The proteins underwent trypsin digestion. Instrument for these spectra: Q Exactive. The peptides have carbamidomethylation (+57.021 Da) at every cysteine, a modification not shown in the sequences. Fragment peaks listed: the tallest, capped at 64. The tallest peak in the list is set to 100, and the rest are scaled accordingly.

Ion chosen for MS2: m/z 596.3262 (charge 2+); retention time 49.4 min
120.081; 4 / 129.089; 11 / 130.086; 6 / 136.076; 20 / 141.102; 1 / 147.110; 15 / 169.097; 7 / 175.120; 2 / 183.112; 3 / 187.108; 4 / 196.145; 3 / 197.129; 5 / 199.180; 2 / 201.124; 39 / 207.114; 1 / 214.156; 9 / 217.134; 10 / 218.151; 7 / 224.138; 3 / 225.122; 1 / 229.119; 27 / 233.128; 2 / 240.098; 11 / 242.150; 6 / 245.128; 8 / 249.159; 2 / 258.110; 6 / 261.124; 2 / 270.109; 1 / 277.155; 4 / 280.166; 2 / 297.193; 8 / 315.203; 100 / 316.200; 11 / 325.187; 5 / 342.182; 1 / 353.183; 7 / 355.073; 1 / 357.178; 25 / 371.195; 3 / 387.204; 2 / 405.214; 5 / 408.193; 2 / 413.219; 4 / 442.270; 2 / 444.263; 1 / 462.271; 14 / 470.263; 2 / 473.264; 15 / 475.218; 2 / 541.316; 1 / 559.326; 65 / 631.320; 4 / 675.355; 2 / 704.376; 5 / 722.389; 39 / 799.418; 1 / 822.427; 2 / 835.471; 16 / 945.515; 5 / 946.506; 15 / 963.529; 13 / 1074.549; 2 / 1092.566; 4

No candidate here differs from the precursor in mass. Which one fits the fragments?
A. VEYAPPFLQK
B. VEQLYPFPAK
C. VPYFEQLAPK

The answer is B.

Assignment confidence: confident, 99%
Peak labels:
- F immonium, 120.081
- y1-NH3, 130.086
- Y immonium, 136.076
- int(PA-CO), 141.102
- y1, 147.110
- int(PA), 169.097
- a2, 201.124
- int(QL-CO), 214.156
- int(PF-CO), 217.134
- y2, 218.151
- b2, 229.119
- int(YP-CO), 233.128
- int(EQ-H2O), 240.098
- int(QL), 242.150
- int(PF), 245.128
- int(LY-CO), 249.159
- int(EQ), 258.110
- int(YP), 261.124
- int(LY), 277.155
- y5^2, 280.166
- y3-H2O, 297.193
- y3, 315.203
- int(PFP), 342.182
- y6-NH3^2, 353.183
- b3, 357.178
- int(EQL), 371.195
- int(QLY), 405.214
- int(YPF), 408.193
- int(PFPA), 413.219
- a4, 442.270
- y4-H2O, 444.263
- y4, 462.271
- b4, 470.263
- y5, 559.326
- y6, 722.389
- y7, 835.471
- y8-NH3, 946.506
- y8, 963.529
- y9, 1092.566